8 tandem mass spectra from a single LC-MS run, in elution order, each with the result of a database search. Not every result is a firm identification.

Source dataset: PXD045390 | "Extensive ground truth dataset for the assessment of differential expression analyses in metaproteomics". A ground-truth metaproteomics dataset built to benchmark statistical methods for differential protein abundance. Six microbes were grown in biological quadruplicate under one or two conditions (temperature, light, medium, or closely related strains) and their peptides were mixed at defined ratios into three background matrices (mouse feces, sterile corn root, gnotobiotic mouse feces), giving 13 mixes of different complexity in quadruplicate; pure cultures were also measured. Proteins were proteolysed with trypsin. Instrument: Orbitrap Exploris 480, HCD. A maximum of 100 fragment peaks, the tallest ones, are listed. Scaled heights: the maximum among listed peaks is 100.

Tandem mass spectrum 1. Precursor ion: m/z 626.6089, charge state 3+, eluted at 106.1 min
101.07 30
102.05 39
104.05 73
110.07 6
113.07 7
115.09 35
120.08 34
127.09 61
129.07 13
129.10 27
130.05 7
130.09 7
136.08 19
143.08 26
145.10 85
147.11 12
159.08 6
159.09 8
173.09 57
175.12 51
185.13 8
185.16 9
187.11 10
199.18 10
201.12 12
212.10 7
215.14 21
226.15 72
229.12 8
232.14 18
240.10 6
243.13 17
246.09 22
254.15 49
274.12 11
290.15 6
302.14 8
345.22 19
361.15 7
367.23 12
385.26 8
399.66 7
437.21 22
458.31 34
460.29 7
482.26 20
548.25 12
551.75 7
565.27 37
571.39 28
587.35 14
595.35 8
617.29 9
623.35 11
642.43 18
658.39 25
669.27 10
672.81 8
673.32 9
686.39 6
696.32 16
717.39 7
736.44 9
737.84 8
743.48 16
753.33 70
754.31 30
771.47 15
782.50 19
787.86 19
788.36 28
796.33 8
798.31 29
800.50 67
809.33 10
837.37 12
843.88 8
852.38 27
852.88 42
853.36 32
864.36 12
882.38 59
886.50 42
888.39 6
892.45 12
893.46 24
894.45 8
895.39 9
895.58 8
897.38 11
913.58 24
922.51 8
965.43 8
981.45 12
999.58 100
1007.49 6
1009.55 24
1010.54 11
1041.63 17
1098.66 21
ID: TAETELEVVEGMQFDR, carrying an aluminium ion in place of three protons (+23.958 Da) at an undetermined site (90%)
Ion assignments: 101.07 (imm. Q), 102.05 (imm. E), 104.05 (imm. M), 120.08 (imm. F), 145.10 (a2), 173.09 (b2), 175.12 (y1), 290.15 (y2), 302.14 (b3), 437.21 (y3), 548.25 (y4-NH3), 565.27 (y4), 669.27 (b6), 696.32 (y5), 753.33 (y6), 798.31 (b7), 853.36 (y14^2+), 864.36 (y7-H2O), 882.38 (y7), 897.38 (b8), 981.45 (y8)

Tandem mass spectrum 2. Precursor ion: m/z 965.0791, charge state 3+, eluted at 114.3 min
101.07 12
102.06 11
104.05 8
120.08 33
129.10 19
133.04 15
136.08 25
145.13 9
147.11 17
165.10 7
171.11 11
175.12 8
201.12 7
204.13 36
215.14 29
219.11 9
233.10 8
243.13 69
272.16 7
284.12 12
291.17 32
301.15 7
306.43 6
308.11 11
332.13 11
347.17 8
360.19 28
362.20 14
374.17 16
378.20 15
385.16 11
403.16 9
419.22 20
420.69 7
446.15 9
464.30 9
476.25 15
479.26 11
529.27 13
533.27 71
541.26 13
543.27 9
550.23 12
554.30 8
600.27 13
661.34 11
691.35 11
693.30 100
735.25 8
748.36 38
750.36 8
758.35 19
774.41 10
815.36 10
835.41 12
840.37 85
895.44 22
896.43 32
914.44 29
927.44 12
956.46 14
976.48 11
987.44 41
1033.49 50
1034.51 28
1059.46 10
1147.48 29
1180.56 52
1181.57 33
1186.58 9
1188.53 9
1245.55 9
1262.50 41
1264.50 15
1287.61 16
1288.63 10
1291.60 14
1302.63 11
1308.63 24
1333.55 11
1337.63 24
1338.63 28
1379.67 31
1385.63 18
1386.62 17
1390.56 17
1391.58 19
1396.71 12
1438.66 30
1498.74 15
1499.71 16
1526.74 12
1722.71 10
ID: LEMPEGTGVSGLESDGADC[+57.0215]FFC[+57.0215]GGGASGK via the M+1 peak (99%)
Ion assignments: 102.06 (imm. E), 104.05 (imm. M), 120.08 (imm. F), 129.10 (y1-H2O), 133.04 (imm. C(cam)), 147.11 (y1), 171.11 (internal GL), 204.13 (y2), 215.14 (a2), 243.13 (b2), 284.12 (internal PEG), 291.17 (y3), 301.15 (internal GVSG), 308.11 (internal C[+57.0215]F), 362.20 (y4), 374.17 (b3), 419.22 (y5), 420.69 (y9^2+), 476.25 (y6), 533.27 (y7), 541.26 (internal PEGTGV), 600.27 (b5), 693.30 (y8), 758.35 (b7), 815.36 (b8), 840.37 (y9), 896.43 (b9-H2O), 914.44 (b9), 987.44 (y10), 1147.48 (y11), 1262.50 (y12), 1333.55 (y13), 1390.56 (y14), 1391.58 (y14 isotope)

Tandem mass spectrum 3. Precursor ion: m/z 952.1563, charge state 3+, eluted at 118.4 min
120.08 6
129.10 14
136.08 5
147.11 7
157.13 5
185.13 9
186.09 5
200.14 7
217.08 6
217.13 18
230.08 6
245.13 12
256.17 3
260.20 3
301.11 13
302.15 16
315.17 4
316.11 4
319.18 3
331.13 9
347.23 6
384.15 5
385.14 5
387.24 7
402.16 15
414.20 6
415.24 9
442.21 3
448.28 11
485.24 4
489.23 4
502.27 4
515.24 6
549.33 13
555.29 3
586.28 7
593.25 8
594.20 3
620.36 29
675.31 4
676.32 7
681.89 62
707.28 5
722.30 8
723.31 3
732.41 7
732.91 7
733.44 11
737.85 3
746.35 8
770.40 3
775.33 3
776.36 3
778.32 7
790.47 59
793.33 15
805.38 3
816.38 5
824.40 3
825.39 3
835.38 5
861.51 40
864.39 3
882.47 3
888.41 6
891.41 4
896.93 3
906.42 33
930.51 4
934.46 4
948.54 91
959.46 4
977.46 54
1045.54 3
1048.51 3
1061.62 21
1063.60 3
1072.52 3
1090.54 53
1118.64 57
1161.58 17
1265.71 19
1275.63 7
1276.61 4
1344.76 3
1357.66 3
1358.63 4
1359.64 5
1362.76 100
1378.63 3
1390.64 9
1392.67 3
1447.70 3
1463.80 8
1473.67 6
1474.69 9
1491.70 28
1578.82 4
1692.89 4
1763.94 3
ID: AKDYDEALAIANDTPFGLSAGIATTSLK via the M+1 peak (99%)
Ion assignments: 120.08 (imm. F), 129.10 (y1-H2O), 136.08 (imm. Y), 147.11 (y1), 157.13 (internal AL-CO), 185.13 (internal AL), 186.09 (internal AN), 200.14 (b2), 217.08 (internal DT), 217.13 (internal PF-CO), 230.08 (internal ND), 245.13 (internal PF), 256.17 (internal ALA), 260.20 (y2), 301.11 (internal AND), 302.15 (internal PFG), 315.17 (b3), 316.11 (internal DEA), 331.13 (internal NDT), 347.23 (y3), 402.16 (internal ANDT), 414.20 (internal IAND), 415.24 (internal PFGL), 448.28 (y4), 489.23 (b9^2+), 502.27 (internal PFGLS), 549.33 (y5), 593.25 (b5), 620.36 (y6), 681.89 (y14^2+), 722.30 (b6), 732.41 (y15^2+), 732.91 (y15^2+ isotope), 733.44 (y7), 737.85 (b14-NH3^2+), 746.35 (b14^2+), 775.33 (b7-H2O), 790.47 (y8), 793.33 (b7), 861.51 (y9), 882.47 (y18^2+), 888.41 (b8-H2O), 896.93 (b17^2+), 906.42 (b8), 948.54 (y10), 959.46 (b9-H2O), 977.46 (b9), 1061.62 (y11), 1072.52 (b10-H2O), 1090.54 (b10), 1118.64 (y12), 1161.58 (b11), 1265.71 (y13), 1275.63 (b12), 1344.76 (y14-H2O), 1362.76 (y14), 1390.64 (b13), 1463.80 (y15), 1473.67 (b14-H2O), 1474.69 (b14-NH3), 1491.70 (b14), 1578.82 (y16), 1692.89 (y17), 1763.94 (y18)

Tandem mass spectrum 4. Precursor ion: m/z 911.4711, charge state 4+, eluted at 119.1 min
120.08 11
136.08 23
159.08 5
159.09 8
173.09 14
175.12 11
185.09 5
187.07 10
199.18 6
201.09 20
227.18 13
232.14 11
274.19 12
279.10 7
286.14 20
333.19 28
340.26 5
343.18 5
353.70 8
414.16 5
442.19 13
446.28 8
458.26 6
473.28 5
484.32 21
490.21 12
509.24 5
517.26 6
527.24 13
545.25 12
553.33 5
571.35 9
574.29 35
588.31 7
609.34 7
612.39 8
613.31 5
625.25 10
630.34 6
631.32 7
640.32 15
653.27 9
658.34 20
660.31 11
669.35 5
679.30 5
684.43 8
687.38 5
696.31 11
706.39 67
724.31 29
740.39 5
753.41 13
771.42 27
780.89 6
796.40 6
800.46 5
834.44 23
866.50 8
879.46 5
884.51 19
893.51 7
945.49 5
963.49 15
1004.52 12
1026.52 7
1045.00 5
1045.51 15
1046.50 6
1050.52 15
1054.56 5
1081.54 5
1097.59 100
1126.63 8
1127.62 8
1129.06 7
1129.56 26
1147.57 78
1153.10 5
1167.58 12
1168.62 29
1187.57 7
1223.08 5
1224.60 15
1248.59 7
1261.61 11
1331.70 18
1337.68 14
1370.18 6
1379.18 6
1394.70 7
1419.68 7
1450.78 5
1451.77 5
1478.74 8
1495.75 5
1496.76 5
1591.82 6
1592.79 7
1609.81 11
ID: AESGSLLLIPTAEGHLGGALYGLGTNPSEQPYITGR via the M+3 peak (95%)
Ion assignments: 136.08 (imm. Y), 159.08 (internal GT), 173.09 (a2), 175.12 (y1), 185.09 (internal PS), 187.07 (internal EG), 199.18 (internal LL-CO), 201.09 (b2), 227.18 (internal LL), 232.14 (y2), 333.19 (y3), 340.26 (internal LLL), 353.70 (y6^2+), 414.16 (b5-H2O), 442.19 (internal PSEQ), 446.28 (y4), 517.26 (a6), 527.24 (b6-H2O), 545.25 (b6), 574.29 (y10^2+), 609.34 (y5), 630.34 (a7), 631.32 (y11^2+), 640.32 (b7-H2O), 658.34 (b7), 706.39 (y6), 753.41 (b8-H2O), 771.42 (b8), 834.44 (y7), 866.50 (b9-H2O), 884.51 (b9), 945.49 (y8-H2O), 963.49 (y8), 1050.52 (y9), 1054.56 (b22^2+), 1129.56 (y10-H2O), 1147.57 (y10), 1261.61 (y11), 1370.18 (y27-NH3^2+), 1394.70 (b29-H2O^2+), 1419.68 (y13)

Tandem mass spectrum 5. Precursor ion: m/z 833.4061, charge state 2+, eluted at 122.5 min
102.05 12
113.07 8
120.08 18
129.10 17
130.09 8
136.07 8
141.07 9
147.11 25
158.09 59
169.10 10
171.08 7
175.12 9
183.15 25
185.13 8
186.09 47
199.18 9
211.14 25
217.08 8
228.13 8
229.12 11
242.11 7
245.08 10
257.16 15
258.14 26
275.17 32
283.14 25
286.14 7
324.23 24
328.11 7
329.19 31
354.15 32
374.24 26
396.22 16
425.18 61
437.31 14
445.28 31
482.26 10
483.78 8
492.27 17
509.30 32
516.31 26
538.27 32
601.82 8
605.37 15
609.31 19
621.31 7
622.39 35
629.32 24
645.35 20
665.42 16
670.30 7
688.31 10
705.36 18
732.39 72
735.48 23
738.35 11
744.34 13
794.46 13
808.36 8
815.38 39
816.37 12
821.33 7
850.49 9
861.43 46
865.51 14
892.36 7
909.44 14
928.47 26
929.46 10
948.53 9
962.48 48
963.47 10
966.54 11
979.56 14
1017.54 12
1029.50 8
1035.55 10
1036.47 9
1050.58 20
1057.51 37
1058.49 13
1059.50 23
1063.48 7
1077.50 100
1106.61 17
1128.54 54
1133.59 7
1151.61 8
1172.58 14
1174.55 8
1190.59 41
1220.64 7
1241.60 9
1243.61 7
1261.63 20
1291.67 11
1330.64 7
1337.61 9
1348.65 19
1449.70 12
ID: C[+39.9949]LPALAEIADHYPGR (75%)
Ion assignments: 102.05 (imm. E), 136.07 (imm. Y), 158.09 (y1-NH3), 175.12 (y1), 329.19 (y3), 354.15 (b3), 425.18 (b4), 482.26 (internal PALAE), 538.27 (b5), 609.31 (b6), 621.31 (y11^2+), 629.32 (y5), 705.36 (y13^2+), 738.35 (b7), 744.34 (y6), 815.38 (y7), 928.47 (y8), 1057.51 (y9), 1128.54 (y10), 1174.55 (b11), 1241.60 (y11), 1337.61 (b12)

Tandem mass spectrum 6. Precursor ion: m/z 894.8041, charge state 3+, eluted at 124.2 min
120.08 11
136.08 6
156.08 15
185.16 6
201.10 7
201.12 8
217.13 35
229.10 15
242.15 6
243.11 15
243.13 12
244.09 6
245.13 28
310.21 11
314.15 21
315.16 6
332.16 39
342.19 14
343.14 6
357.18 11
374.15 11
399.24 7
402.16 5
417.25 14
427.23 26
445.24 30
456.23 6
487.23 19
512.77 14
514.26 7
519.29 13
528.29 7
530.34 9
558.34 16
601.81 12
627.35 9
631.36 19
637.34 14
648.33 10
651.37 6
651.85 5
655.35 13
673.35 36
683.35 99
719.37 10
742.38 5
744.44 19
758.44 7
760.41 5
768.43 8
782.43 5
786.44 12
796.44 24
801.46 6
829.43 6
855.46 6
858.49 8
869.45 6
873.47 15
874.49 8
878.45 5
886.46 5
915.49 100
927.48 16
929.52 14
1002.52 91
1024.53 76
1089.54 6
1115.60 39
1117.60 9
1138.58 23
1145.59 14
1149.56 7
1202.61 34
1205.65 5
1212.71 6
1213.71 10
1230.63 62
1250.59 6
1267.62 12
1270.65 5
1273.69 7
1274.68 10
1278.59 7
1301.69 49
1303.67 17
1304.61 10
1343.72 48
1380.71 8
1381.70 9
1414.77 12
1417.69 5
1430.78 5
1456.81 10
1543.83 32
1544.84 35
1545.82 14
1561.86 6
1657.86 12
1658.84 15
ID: LRDFVLGGATDGVLENPMLPVLMSH via the M+1 peak (99%)
Ion assignments: 120.08 (imm. F), 156.08 (y1), 243.11 (y2), 310.21 (internal LPV), 342.19 (y6^2+), 343.14 (internal NPM), 357.18 (internal LEN), 374.15 (y3), 417.25 (internal FVLG), 456.23 (internal NPML), 487.23 (y4), 512.77 (y9^2+), 601.81 (b12^2+), 631.36 (b5), 683.35 (y6), 744.44 (b6), 796.44 (y7), 801.46 (b7), 829.43 (b16^2+), 858.49 (b8), 869.45 (b17-NH3^2+), 927.48 (y8), 929.52 (b9), 1024.53 (y9), 1117.60 (a11), 1138.58 (y10), 1145.59 (b11), 1202.61 (b12), 1250.59 (y11-NH3), 1267.62 (y11), 1273.69 (a13), 1274.68 (a13 isotope), 1301.69 (b13), 1380.71 (y12), 1381.70 (y12 isotope), 1414.77 (b14), 1543.83 (b15), 1544.84 (b15 isotope), 1657.86 (b16)

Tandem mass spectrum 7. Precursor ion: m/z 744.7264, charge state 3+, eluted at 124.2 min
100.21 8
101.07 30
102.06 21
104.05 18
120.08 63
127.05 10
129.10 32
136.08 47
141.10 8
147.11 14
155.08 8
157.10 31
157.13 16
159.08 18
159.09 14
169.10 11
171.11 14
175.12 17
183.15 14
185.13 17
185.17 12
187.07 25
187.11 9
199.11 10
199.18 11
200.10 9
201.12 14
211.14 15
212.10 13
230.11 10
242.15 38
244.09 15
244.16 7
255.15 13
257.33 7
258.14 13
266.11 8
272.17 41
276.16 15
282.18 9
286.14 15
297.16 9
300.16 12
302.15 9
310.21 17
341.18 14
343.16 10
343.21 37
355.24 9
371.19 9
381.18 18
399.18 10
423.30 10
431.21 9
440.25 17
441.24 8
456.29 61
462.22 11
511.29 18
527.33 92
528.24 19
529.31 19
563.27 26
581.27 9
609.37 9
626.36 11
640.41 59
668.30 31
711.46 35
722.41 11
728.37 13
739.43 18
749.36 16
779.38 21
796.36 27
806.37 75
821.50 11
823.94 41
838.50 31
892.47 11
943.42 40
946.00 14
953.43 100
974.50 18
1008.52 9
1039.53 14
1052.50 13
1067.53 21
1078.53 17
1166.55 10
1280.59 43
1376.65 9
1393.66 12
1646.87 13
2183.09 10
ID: TGLSVAPIVIGGNVFGWTADEK via the M+1 peak (99%)
Ion assignments: 102.06 (imm. E), 120.08 (imm. F), 129.10 (y1-H2O), 147.11 (y1), 159.08 (b2), 159.09 (imm. W), 244.16 (a3), 258.14 (y2-H2O), 276.16 (y2), 282.18 (internal API), 310.21 (internal PIV), 341.18 (b4-H2O), 423.30 (internal PIVI), 440.25 (b5-H2O), 462.22 (y4), 511.29 (b6-H2O), 563.27 (y5), 626.36 (b7), 739.43 (b8), 749.36 (y6), 806.37 (y7), 838.50 (b9), 953.43 (y8), 1052.50 (y9), 1166.55 (y10), 1280.59 (y12), 1376.65 (y13-NH3), 1393.66 (y13)

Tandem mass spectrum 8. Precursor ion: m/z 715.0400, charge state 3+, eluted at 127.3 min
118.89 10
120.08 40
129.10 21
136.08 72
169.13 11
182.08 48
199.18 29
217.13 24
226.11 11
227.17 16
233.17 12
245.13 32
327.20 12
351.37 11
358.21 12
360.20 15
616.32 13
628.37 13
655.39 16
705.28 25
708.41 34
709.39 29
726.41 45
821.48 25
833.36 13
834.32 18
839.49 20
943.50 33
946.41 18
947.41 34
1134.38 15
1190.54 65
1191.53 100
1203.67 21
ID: QVVSVAAALIPFLEN[+0.9840]DDANR (80%); alternatively QVVSVAAALIPFLENDDAN[+0.9840]R (5%)
Too few site-determining ions to place the modification firmly.
Ion assignments for the first candidate: 120.08 (imm. F), 199.18 (internal LI-CO), 217.13 (internal PF-CO), 227.17 (internal LI), 245.13 (internal PF), 327.20 (b3), 358.21 (internal IPF), 360.20 (y3), 655.39 (b7), 705.28 (y6), 708.41 (b8-H2O), 709.39 (b8-NH3), 726.41 (b8), 821.48 (b9-H2O), 834.32 (y7), 839.49 (b9), 947.41 (y8), 1191.53 (y10)